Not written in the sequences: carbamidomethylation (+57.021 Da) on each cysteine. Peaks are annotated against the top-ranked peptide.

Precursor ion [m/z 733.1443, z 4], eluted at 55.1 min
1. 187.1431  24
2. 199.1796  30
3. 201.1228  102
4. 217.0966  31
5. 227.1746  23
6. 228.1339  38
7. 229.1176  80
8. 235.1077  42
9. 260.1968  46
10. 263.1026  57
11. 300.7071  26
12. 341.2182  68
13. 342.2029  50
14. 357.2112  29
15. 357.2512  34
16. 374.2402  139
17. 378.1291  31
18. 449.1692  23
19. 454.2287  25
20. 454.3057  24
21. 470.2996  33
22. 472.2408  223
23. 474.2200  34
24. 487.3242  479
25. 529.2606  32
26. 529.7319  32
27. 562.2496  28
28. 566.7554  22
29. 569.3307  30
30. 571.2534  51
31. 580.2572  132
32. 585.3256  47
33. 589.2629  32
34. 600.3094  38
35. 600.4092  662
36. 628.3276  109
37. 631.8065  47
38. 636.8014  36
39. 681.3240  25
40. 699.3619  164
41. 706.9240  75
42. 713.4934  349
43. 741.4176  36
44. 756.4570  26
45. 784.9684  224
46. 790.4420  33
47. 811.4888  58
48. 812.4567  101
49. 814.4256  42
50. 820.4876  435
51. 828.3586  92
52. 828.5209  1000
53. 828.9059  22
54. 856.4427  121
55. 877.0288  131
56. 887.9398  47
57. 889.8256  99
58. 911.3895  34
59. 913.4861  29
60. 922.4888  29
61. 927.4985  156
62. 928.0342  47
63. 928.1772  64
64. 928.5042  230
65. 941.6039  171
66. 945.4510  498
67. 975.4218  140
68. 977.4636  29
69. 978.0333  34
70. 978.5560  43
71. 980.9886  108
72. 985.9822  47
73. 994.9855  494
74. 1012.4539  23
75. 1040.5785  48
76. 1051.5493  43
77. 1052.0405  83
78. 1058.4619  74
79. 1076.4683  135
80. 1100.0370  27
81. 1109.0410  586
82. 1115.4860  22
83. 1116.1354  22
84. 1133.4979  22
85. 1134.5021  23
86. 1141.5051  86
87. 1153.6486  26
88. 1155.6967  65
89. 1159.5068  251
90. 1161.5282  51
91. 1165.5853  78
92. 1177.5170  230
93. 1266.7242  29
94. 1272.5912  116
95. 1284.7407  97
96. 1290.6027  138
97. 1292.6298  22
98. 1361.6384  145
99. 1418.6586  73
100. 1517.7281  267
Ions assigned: 260.1968 [y2 +LK], 374.2402 [y3 +N], 487.3242 [y4 +L], 600.4092 [y5 +I], 300.7071 [y5²⁺], 713.4934 [y6 +I], 357.2512 [y6²⁺], 828.5209 [y7 +D], 941.6039 [y8 +I], 1155.6967 [y10 +DV], 1284.7407 [y11 +E], 706.9240 [y12²⁺ +K], 756.4570 [y13²⁺ +V], 784.9684 [y14²⁺ +G], 820.4876 [y15²⁺ +A], 877.0288 [y16²⁺ +I], 1116.1354 [y20²⁺], 889.8256 [y24³⁺], 928.1772 [y25³⁺ +D], 263.1026 [b2 +FD], 378.1291 [b3 +D], 449.1692 [b4 +A], 562.2496 [b5 +L], 828.3586 [b7 +HE], 975.4218 [b8 +F], 1076.4683 [b9 +T], 1177.5170 [b10 +T], 589.2629 [b10²⁺], 1290.6027 [b11 +I], 1361.6384 [b12 +A], 681.3240 [b12²⁺], 1418.6586 [b13 +G], 1517.7281 [b14 +V], 887.9398 [b16²⁺ +KE], 945.4510 [b17²⁺ +D], 994.9855 [b18²⁺ +V], 1109.0410 [b20²⁺ +ID], 1165.5853 [b21²⁺ +I], 357.2112 [y3-NH3], 470.2996 [y4-NH3], 811.4888 [y7-NH3], 1266.7242 [y11-H2O], 1058.4619 [b9-H2O], 529.7319 [b9-H2O²⁺], 1159.5068 [b10-H2O], 580.2572 [b10-H2O²⁺], 1272.5912 [b11-H2O], 636.8014 [b11-H2O²⁺], 985.9822 [b18-H2O²⁺], 1100.0370 [b20-H2O²⁺], 235.1077 [a2], 199.1796 [internal II-CO], 201.1228 [internal ID-CO], 227.1746 [internal II], 228.1339 [internal LN], 229.1176 [internal ID], 341.2182 [internal ILN], 342.2029 [internal IDI], 454.3057 [internal IILN], 472.2408 [internal VKED]
Shortlist:
1. FDDALHEFTTIAGVKEDVIDIILNLK, 0.99
Monoisotopic mass: 2928.5484 Da
Mass error: -0.1 ppm
Intensity explained: 80%
Bonds covered: 24 of 25
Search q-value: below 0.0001
Taxon: Ferrimicrobium acidiphilum
Residues whose order the peaks leave open: L25-K26

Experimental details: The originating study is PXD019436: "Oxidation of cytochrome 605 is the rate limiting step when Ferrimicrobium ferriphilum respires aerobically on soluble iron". The sample is from Ferrimicrobium acidiphilum DSM 19497. Experimental condition: strain: DSM 19497; material: cells. Enzyme used for proteolysis: trypsin. Precursors were fragmented using HCD; instrument: Orbitrap Fusion.